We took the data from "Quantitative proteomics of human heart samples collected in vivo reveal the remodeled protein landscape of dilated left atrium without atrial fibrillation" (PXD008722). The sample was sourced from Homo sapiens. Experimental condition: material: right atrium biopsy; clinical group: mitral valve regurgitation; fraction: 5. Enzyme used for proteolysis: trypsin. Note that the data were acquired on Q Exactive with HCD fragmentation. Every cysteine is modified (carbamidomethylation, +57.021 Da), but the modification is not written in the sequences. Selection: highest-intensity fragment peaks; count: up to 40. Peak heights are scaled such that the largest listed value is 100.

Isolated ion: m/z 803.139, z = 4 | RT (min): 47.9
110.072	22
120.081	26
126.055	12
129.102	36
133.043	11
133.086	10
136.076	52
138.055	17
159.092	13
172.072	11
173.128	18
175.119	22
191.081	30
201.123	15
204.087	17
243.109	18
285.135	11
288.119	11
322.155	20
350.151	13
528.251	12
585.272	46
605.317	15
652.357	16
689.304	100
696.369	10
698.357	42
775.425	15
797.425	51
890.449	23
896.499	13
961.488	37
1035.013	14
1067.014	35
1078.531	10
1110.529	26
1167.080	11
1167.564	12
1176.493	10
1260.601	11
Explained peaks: 175.12 is y1 +R, 528.25 is y4 +HSE, 585.27 is y5 +G, 698.36 is y6 +L, 797.43 is y7 +V, 896.50 is y8 +V, 1067.01 is y19²⁺, 1110.53 is y20²⁺ +S, 1167.08 is y21²⁺ +I, 201.12 is b2 +VT, 1035.01 is y19-CH4SO²⁺, 1078.53 is y20-CH4SO²⁺, 173.13 is a2, 243.11 is int NGA, 288.12 is int TGE, 110.07 is imm(H), 120.08 is imm(F), 133.04 is imm(C(cam)), 159.09 is imm(W)
Proposed sequence: VTNGAFTGEISPGM[+15.9949]IKDCGATW[+3.9949]VVLGHSER, speculative, 25%; VTNGAFTGEISP[+15.9949]GMIKDCGATW[+3.9949]VVLGHSER, speculative, 10%; something unlisted, fair, 65%
These differ only in where the modification sits.
Measured neutral mass: 3208.527 Da